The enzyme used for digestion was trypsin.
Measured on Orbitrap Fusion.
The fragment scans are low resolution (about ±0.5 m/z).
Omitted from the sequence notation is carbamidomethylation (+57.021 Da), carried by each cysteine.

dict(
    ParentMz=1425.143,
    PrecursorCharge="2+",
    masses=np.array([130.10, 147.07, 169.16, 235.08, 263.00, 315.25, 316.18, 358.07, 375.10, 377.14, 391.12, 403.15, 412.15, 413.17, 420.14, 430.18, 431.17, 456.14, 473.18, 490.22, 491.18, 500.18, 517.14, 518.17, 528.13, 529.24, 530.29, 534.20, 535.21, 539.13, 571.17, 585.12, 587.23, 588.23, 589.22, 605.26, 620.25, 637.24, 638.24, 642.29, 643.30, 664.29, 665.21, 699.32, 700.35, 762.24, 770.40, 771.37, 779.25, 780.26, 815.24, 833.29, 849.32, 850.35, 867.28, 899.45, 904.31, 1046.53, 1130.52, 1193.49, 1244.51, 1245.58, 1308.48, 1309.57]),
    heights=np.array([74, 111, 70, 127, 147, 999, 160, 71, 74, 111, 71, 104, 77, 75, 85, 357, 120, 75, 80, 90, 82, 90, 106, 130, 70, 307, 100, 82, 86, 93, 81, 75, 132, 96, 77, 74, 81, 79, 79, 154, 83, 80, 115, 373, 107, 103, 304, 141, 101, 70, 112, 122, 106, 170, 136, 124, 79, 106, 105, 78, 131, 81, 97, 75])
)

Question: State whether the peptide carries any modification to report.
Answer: Yes, list oxidation on M16.

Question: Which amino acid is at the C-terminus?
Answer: Lysine, symbol K.

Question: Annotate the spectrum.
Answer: 147.07 [y1 +K], 315.25 [y3 +PA], 430.18 [y4 +D], 529.24 [y5 +V], 642.29 [y6 +I], 699.32 [y7 +G], 770.40 [y8 +A], 899.45 [y9 +E], 1046.53 [y10 +F], 1193.49 [y11 +M[Oxidation]], 1308.48 [y12 +D], 263.00 [b2 +DF], 377.14 [b3 +N], 535.21 [b5 +TG], 867.28 [b8 +FNA], 130.10 [y1-NH3], 412.15 [y4-H2O], 517.14 [b5-H2O], 518.17 [b5-NH3], 664.29 [b6-H2O], 665.21 [b6-NH3], 779.25 [b7-NH3], 849.32 [b8-H2O], 850.35 [b8-NH3], 235.08 [a2], 431.17 [y4 13C], 530.29 [y5 13C], 643.30 [y6 13C], 700.35 [y7 13C], 771.37 [y8 13C], 1309.57 [y12 13C]

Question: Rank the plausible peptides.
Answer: DFNTGFNAANNEFVDM[Oxidation]FEAGIVDPAK (confident)